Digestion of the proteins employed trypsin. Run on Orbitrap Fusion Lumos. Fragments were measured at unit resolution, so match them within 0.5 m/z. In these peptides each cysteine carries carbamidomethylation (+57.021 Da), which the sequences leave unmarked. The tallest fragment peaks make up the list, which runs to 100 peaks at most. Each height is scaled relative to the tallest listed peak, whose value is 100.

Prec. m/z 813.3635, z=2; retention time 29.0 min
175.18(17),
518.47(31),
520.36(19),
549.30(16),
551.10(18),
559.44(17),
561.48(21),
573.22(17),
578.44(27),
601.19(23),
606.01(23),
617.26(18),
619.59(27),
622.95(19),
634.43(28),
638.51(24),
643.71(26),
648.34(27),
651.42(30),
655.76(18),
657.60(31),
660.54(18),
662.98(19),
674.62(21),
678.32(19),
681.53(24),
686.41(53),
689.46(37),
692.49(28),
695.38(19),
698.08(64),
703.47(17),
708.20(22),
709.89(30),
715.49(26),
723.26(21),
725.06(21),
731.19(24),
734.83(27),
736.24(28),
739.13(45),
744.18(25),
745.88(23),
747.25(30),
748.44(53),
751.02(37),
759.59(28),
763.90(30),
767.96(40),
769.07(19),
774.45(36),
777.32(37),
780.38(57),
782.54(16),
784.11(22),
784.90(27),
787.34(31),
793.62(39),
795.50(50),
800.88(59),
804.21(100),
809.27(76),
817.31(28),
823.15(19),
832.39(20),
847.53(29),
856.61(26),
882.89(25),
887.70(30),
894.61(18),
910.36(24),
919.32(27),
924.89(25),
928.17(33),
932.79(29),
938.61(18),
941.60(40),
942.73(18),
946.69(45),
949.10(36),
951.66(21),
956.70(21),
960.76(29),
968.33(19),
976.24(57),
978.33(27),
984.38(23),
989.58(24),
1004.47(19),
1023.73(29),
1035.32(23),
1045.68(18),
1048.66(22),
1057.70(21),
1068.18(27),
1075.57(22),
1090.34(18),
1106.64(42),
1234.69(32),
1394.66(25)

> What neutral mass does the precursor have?
1624.712 Da, the result of (m/z minus 1.00728) times 2.

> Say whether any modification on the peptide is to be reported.
No modifications to list.

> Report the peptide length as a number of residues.
13 residues.

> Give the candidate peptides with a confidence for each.
CACQCEEGIKSKR (confident, 99%)

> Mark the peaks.
804.21: p-H2O 2+; 809.27: b6; 698.08: y11 2+; 946.69: y8; 1106.64: y9; 1234.69: y10; 518.47: y4; 978.33: b8-NH3; 1394.66: y11; 910.36: a7; 520.36: b4; 175.18: y1

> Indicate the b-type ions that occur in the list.
b4 and b6.